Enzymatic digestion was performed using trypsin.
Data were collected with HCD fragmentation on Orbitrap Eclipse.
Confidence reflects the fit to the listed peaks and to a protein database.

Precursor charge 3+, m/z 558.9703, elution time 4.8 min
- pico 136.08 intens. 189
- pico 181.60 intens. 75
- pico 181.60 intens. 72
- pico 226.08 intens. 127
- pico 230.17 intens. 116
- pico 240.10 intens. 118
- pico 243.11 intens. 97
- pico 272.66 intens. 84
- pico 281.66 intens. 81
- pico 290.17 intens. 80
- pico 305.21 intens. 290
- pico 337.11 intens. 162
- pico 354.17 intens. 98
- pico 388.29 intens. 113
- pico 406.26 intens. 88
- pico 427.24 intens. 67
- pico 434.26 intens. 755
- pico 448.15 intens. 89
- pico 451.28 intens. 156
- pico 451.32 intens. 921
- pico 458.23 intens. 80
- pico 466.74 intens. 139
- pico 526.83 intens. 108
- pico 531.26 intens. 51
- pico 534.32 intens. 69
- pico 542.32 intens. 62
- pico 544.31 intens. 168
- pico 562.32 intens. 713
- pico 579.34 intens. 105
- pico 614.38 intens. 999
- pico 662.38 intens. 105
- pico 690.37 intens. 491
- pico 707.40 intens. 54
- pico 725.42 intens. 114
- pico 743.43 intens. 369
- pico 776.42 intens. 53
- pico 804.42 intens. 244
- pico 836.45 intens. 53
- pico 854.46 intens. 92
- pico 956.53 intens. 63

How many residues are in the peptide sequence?
8 residues long.

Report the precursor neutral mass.
M = (m/z − 1.00728) × 3 = 1673.889 Da.

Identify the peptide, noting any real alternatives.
{"(tmtpro)-EQQNQEYK(tmtpro)": 0.99}

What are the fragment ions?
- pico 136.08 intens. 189 immonium Y
- pico 181.60 intens. 75 unknown
- pico 181.60 intens. 72 unknown
- pico 226.08 intens. 127 unknown
- pico 230.17 intens. 116 unknown
- pico 240.10 intens. 118 unknown
- pico 243.11 intens. 97 QN internal
- pico 272.66 intens. 84 unknown
- pico 281.66 intens. 81 unknown
- pico 290.17 intens. 80 unknown
- pico 305.21 intens. 290 intact tag
- pico 337.11 intens. 162 unknown
- pico 354.17 intens. 98 unknown
- pico 388.29 intens. 113 unknown
- pico 406.26 intens. 88 a1
- pico 427.24 intens. 67 y4-H2O^2
- pico 434.26 intens. 755 b1
- pico 448.15 intens. 89 unknown
- pico 451.28 intens. 156 unknown
- pico 451.32 intens. 921 y1
- pico 458.23 intens. 80 unknown
- pico 466.74 intens. 139 unknown
- pico 526.83 intens. 108 unknown
- pico 531.26 intens. 51 unknown
- pico 534.32 intens. 69 a2
- pico 542.32 intens. 62 unknown
- pico 544.31 intens. 168 b2-H2O
- pico 562.32 intens. 713 b2
- pico 579.34 intens. 105 unknown
- pico 614.38 intens. 999 y2
- pico 662.38 intens. 105 a3
- pico 690.37 intens. 491 b3
- pico 707.40 intens. 54 unknown
- pico 725.42 intens. 114 y3-H2O
- pico 743.43 intens. 369 y3
- pico 776.42 intens. 53 a4
- pico 804.42 intens. 244 b4
- pico 836.45 intens. 53 unknown
- pico 854.46 intens. 92 y4-NH3
- pico 956.53 intens. 63 unknown

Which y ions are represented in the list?
y1, y2 and y3.

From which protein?
Keratin, type I cytoskeletal 14 (Krt14, Q61781), residues 398 to 405; number of other genes with the same peptide: 4.

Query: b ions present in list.
b1, b2, b3 and b4.